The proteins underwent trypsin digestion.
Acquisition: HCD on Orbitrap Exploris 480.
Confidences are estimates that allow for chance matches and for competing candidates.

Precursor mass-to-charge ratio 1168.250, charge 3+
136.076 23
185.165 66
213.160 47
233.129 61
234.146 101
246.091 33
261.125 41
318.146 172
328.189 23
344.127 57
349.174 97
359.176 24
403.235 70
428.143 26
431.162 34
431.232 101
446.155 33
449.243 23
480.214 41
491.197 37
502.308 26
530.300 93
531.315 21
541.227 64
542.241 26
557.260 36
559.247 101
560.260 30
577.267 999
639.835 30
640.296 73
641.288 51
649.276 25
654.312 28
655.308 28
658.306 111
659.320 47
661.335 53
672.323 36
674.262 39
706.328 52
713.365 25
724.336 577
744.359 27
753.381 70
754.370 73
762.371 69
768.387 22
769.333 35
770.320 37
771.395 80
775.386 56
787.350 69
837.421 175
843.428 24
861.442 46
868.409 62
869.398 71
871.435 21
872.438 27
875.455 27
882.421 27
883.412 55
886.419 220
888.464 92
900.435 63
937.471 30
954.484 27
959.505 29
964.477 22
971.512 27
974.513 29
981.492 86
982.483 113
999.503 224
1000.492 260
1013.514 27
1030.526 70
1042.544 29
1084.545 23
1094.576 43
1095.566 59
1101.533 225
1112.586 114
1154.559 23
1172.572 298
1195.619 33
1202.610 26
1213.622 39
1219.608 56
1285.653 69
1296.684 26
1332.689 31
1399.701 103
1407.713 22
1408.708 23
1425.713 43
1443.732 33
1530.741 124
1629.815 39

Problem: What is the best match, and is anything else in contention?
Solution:
- VIDDNTIDIITTEPYGLVMNLATYIFPMDSK - 90%

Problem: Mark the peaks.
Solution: 577.267 -> y5 | 724.336 -> y6 | 1172.572 -> y10 | 1000.492 -> y8 | 1101.533 -> y9 | 999.503 -> b9 | 886.419 -> b8 | 837.421 -> y7 | 318.146 -> internal-PYG | 1530.741 -> y13 | 1112.586 -> b10 | 982.483 -> b9-NH3 | 658.306 -> b6 | 1399.701 -> y12 | 234.146 -> y2 | 431.232 -> internal-PYGL | 349.174 -> y3 | 530.300 -> internal-PYGLV | 981.492 -> b9-H2O | 771.395 -> b7 | 640.296 -> b6-H2O | 754.370 -> b7-NH3 | 869.398 -> b8-NH3 | 753.381 -> b7-H2O | 1030.526 -> y18++ | 1285.653 -> y11 | 185.165 -> a2 | 868.409 -> b8-H2O | 233.129 -> internal-PY-CO | 1095.566 -> b10-NH3 | 344.127 -> internal-PMD | 706.328 -> y6-H2O | 213.160 -> b2 | 1094.576 -> b10-H2O | 1425.713 -> b13-H2O | 480.214 -> y4 | 261.125 -> internal-PY | 1629.815 -> y14 | 491.197 -> internal-FPMD | 557.260 -> b5 | 431.162 -> internal-PMDS | 446.155 -> internal-DDNT | 246.091 -> internal-MN | 1443.732 -> b13 | 1195.619 -> b11-H2O | 971.512 -> a9 | 1296.684 -> b12-H2O | 359.176 -> internal-MNL | 1154.559 -> y10-H2O | 328.189 -> b3 | 449.243 -> internal-LATY | 136.076 -> Y immonium

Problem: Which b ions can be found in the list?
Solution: b2, b3, b5, b6, b7, b8, b9, b10 and b13.

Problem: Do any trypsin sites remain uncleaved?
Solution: Missed cleavages: none.

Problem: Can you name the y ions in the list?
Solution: y2, y3, y4, y5, y6, y7, y8, y9, y10, y11, y12, y13, y14 and y18.